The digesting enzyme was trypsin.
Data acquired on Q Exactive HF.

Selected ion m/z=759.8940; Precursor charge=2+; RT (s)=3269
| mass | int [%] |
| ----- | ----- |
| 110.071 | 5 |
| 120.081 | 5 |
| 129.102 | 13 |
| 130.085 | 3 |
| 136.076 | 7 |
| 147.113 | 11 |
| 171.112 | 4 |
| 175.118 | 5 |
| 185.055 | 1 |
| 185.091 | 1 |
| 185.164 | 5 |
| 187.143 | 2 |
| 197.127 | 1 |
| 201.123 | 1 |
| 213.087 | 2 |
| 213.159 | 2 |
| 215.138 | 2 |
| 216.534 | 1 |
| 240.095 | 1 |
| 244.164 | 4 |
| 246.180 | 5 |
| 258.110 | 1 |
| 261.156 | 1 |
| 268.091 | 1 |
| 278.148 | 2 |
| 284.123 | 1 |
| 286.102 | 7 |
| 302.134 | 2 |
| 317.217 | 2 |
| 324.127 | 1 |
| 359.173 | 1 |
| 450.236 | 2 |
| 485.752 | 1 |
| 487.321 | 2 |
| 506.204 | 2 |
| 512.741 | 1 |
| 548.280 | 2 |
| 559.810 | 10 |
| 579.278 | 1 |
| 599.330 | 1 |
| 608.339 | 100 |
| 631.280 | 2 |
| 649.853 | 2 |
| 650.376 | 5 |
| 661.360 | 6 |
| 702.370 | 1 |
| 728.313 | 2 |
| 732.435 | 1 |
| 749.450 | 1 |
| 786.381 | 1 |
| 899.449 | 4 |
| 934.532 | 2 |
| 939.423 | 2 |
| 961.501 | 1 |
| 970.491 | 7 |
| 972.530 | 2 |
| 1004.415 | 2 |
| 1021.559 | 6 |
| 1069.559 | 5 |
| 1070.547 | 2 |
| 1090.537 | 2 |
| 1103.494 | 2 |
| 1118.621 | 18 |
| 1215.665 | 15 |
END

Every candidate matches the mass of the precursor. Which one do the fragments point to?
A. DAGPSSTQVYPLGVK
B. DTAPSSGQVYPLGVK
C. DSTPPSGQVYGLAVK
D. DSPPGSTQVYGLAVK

Answer: C (DSTPPSGQVYGLAVK).

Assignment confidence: secure, 99%
Peak labels: y1-18 at 129.102; y1-17 at 130.085; Y immonium at 136.076; y1 at 147.113; int GL at 171.112; b2-18 at 185.055; int PS at 185.091; y2 at 246.180; b3-18 at 286.102; y3 at 317.217; y5 at 487.321; y11^2 at 559.810; y12-18^2 at 599.330; y12^2 at 608.339; y13-18^2 at 649.853; y6 at 650.376; y14^2 at 702.370; y7 at 749.450; y9 at 934.532; y10 at 1021.559; y11 at 1118.621; y12 at 1215.665